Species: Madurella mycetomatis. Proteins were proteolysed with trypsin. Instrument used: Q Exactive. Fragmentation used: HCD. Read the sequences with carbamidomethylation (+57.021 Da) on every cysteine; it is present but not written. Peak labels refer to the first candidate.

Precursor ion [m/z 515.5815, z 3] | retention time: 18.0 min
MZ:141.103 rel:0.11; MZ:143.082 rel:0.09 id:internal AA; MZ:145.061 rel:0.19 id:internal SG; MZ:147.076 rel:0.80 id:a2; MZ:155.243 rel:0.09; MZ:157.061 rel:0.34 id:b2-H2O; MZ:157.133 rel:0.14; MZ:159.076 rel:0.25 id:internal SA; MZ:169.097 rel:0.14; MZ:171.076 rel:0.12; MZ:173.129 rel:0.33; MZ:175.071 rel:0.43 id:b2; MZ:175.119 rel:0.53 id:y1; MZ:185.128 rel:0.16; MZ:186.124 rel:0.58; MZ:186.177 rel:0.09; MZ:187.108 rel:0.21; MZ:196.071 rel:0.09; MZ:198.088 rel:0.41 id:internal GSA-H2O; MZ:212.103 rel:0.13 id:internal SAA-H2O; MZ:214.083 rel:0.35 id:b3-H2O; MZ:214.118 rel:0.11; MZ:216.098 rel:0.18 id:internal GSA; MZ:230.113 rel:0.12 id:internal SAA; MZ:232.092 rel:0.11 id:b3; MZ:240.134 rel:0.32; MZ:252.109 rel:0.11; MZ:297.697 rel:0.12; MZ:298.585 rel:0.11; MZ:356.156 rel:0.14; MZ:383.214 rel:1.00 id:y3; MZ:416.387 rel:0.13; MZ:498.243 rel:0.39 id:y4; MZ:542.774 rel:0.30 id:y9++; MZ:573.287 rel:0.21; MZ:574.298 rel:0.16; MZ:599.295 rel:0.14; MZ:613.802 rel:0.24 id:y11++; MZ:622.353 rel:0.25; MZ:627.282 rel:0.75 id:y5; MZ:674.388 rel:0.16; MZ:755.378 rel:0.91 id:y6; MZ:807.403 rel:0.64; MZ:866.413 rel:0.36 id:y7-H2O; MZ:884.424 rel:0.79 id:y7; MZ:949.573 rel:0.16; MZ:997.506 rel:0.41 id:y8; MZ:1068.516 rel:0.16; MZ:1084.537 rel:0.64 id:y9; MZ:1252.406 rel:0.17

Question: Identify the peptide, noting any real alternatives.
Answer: SSGSAASLEKEDHAR (confidence 0.99)

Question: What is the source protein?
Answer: Sterol 24-C-methyltransferase (MMYC01_206857, A0A175VZF3), residues 3 to 17.